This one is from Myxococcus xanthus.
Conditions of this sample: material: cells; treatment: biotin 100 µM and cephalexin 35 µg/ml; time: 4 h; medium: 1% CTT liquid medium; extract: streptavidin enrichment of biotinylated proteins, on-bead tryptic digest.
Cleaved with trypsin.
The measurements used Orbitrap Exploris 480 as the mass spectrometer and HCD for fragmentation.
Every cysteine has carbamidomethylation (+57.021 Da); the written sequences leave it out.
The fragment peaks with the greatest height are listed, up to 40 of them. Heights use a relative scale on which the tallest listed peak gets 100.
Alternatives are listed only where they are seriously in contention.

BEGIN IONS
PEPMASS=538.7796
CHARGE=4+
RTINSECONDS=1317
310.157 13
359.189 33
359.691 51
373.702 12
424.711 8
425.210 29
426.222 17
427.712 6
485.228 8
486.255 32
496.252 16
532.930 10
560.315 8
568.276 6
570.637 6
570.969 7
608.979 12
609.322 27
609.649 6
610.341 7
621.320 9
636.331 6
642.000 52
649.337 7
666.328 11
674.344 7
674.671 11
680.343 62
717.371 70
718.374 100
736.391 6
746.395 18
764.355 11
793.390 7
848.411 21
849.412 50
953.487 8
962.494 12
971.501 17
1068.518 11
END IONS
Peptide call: LDVDREK[Biotin]VPQHLTYGR
How sure: outside chance, 35%
Neutral mass: 2151.089 Da
Ions assigned: 373.702 y6^2, 425.210 b4-H2O, 486.255 y8^2, 496.252 y4, 570.637 y12^3, 570.969 y12^3 isotope, 608.979 y13^3, 642.000 y14^3, 680.343 y15^3, 746.395 y6, 953.487 y8-H2O, 962.494 y14^2, 971.501 y8